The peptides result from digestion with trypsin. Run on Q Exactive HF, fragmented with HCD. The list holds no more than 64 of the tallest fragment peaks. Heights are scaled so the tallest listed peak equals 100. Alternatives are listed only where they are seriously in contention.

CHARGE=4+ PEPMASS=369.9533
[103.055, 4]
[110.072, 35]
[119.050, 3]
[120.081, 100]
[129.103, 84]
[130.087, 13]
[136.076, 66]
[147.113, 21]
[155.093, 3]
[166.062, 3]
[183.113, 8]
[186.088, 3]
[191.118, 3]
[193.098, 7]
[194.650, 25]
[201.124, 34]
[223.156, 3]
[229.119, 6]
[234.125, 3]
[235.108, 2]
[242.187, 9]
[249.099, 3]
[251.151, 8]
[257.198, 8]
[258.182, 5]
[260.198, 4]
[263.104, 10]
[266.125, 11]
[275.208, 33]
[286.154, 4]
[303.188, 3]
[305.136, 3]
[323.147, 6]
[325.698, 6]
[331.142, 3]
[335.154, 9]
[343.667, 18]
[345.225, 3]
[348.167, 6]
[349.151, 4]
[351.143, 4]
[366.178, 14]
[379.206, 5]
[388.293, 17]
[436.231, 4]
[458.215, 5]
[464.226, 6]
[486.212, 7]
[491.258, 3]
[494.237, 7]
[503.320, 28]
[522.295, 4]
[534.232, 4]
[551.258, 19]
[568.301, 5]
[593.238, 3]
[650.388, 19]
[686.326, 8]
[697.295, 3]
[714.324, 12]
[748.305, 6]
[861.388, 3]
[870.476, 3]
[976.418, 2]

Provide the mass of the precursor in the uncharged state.
The m/z less the proton mass (1.00728), all multiplied by 4, is 1475.784 Da.

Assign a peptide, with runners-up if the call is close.
LDIHQGYFDLKK, 99%

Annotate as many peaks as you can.
120.081 (imm F) | 129.103 (y(1)-H2O) | 136.076 (imm Y) | 110.072 (imm H) | 201.124 (a(2)) | 275.208 (y(2)) | 503.320 (y(4)) | 194.650 (y(3)(2+)) | 147.113 (y(1)) | 650.388 (y(5)) | 388.293 (y(3)) | 366.178 (DIH internal) | 130.087 (y(1)-NH3) | 266.125 (HQ internal) | 263.104 (FD internal) | 242.187 (LK internal) | 251.151 (IH internal) | 257.198 (y(2)-H2O) | 494.237 (DIHQ internal) | 486.212 (HQGY internal) | 323.147 (HQG internal) | 229.119 (b(2)) | 325.698 (y(5)(2+)) | 568.301 (y(9)(2+)) | 258.182 (y(2)-NH3) | 379.206 (y(9)(3+)) | 436.231 (IHQG internal) | 349.151 (QGY internal) | 491.258 (y(8)-NH3(2+)) | 870.476 (y(7)) | 186.088 (QG internal) | 223.156 (IH-CO internal) | 235.108 (FD-CO internal)

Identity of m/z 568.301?
m/z 568.301 = y(9)(2+); the last 9 residues (HQGYFDLKK), charge 2+.